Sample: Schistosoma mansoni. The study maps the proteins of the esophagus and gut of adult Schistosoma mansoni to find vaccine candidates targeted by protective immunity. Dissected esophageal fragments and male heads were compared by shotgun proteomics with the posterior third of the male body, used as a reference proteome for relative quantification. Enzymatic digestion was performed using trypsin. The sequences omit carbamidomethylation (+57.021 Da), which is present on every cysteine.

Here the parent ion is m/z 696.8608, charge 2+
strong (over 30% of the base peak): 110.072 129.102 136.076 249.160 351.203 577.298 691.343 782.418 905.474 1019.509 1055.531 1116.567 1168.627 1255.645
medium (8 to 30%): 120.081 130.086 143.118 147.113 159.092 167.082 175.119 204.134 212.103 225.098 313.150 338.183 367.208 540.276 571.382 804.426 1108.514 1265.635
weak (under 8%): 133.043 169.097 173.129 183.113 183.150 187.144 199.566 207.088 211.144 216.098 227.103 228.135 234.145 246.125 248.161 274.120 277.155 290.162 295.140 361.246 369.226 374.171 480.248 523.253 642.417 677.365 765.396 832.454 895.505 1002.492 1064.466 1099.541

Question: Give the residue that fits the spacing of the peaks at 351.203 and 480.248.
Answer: Between the peaks lies a gap of 129.045, matching glutamate (E), for which the residue mass is 129.043.

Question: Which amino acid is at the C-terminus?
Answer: The residue is lysine (K).

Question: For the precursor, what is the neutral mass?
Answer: Take the m/z, subtract 1.00728, multiply what remains by 2, and you get 1391.707 Da.

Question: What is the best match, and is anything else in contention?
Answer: YLPNTLNPEFGK (0.99)

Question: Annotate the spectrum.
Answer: 120.08 is immonium F, 129.10 is y1-18, 130.09 is y1-17, 136.08 is immonium Y, 147.11 is y1, 183.15 is internal LP-28, 204.13 is y2, 211.14 is internal LP, 212.10 is internal PN, 216.10 is internal NT, 227.10 is internal PE, 228.14 is internal LN, 249.16 is a2, 277.16 is b2, 295.14 is internal PNT-18, 313.15 is internal PNT, 351.20 is y3, 374.17 is internal PEF, 480.25 is y4, 540.28 is internal PNTLN, 577.30 is y5, 691.34 is y6, 804.43 is y7, 905.47 is y8, 1002.49 is y9-17, 1019.51 is y9, 1099.54 is y10-17, 1116.57 is y10

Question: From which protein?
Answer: Fer-1-related (A0A5K4EP01), residues 1617 to 1628 (not unique: other genes encoding it, 4).

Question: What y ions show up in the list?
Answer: y1, y2, y3, y4, y5, y6, y7, y8, y9 and y10.

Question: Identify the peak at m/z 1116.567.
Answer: m/z 1116.567 is assigned as y10, that is, the last 10 residues (PNTLNPEFGK), charge 1+.